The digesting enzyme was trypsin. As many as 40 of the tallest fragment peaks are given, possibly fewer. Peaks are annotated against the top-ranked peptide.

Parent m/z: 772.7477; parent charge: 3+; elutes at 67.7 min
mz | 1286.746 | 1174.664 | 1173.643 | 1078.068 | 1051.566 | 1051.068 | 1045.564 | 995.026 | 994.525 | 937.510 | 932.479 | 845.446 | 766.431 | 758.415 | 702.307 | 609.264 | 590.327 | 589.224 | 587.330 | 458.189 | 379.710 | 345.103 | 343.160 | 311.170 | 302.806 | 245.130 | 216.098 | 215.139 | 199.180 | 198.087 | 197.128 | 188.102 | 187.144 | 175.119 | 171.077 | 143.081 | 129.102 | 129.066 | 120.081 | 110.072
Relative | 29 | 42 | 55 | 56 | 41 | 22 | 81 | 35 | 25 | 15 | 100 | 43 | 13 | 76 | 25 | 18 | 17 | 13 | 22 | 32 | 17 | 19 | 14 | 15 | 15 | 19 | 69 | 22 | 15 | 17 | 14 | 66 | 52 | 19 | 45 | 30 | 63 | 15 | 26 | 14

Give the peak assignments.
175.119 y1
187.144 internal TL-CO
188.102 a2
197.128 internal TL-H2O
198.087 b2-H2O
215.139 internal TL
216.098 b2
245.130 internal IM
311.170 b3-H2O
343.160 internal LDN
345.103 internal DND
379.710 y7^2
458.189 internal LDND
587.330 y11^2
590.327 y5
758.415 y7
845.446 y8
932.479 y9
994.525 y18^2
995.026 y18^2 iso1
1045.564 y10
1051.068 y19^2
1051.566 y19^2 iso1
1173.643 y11
1286.746 y12

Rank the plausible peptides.
NTLDNDIMLIKLSSPATLNSR
Est. probability: 99%
Alternative assignments: none found

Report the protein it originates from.
Trypsin (P00761, Sus scrofa), residues 87 to 107.

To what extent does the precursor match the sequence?
m/z calculated: 772.7458. Resulting error: +2.5 ppm.

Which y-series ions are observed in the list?
y1, y5, y7, y8, y9, y10, y11, y12, y18 and y19.

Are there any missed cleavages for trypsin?
Yes, 1: after K11.